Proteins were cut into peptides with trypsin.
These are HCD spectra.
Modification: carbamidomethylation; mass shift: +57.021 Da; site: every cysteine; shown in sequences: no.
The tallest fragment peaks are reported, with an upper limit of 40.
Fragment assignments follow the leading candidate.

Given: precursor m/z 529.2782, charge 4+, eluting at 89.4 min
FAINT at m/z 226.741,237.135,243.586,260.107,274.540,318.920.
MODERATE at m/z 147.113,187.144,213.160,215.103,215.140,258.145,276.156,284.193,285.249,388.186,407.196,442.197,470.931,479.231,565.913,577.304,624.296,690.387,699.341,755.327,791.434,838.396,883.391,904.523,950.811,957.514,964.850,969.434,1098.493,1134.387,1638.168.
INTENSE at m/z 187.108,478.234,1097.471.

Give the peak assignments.
187.108 a2; 478.234 y4; 791.434 y7; 577.304 y5; 258.145 y2-H2O; 690.387 y6; 276.156 y2; 407.196 y3; 215.103 b2; 969.434 b8; 838.396 b7; 147.113 y1; 187.144 int. LT-CO; 904.523 y8; 215.140 int. LT; 213.160 int. LV; 260.107 int. MQ

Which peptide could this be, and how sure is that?
DVMQNHLMQILTLVAMEK
Match confidence: secure

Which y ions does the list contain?
y1, y2, y3, y4, y5, y6, y7 and y8.

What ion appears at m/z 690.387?
m/z 690.387 = y6; the last 6 residues (LVAMEK), charge 1+.